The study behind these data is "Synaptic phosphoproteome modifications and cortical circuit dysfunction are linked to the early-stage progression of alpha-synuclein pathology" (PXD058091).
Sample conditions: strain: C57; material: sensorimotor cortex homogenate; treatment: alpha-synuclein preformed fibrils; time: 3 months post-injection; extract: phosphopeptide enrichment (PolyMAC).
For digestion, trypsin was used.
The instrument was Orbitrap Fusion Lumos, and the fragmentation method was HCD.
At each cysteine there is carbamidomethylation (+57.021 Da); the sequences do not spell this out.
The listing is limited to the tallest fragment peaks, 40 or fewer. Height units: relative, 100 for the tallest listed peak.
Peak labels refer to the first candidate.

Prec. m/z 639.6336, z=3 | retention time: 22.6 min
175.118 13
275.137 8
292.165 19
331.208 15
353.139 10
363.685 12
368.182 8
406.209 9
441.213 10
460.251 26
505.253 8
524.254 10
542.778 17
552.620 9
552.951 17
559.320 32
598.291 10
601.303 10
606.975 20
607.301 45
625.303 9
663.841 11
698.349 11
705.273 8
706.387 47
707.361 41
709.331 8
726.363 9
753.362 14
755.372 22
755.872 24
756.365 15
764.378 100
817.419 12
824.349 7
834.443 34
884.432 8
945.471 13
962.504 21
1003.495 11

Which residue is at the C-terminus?
R = arginine.

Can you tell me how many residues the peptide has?
It has 17 residues.

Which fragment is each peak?
175.118 -> y1, 824.349 -> y7, 292.165 -> b2, 406.209 -> b3, 368.182 -> b6^2+, 726.363 -> y7-98, 363.685 -> y7-98^2+, 884.432 -> y9-98, 542.778 -> y11-98^2+, 607.301 -> y12-98^2+, 663.841 -> y13-98^2+, 707.361 -> y14-98^2+, 764.378 -> y15-98^2+, 275.137 -> b2-17, 606.975 -> precursor-98^3+

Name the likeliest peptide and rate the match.
YKNSLETVGTPDS[+79.9663]GRGR
Certainty: 90%

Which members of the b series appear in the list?
b2, b3 and b6.

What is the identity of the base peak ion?
m/z 764.378 represents y15-98^2+, namely the last 15 residues (NSLETVGTPDSGRGR), charge 2+ after loss of phosphoric acid.

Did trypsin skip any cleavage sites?
The count is 2, after K2 and R15.

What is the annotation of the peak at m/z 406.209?
The peak at m/z 406.209 comes from b3, that is, the first 3 residues (YKN), charge 1+.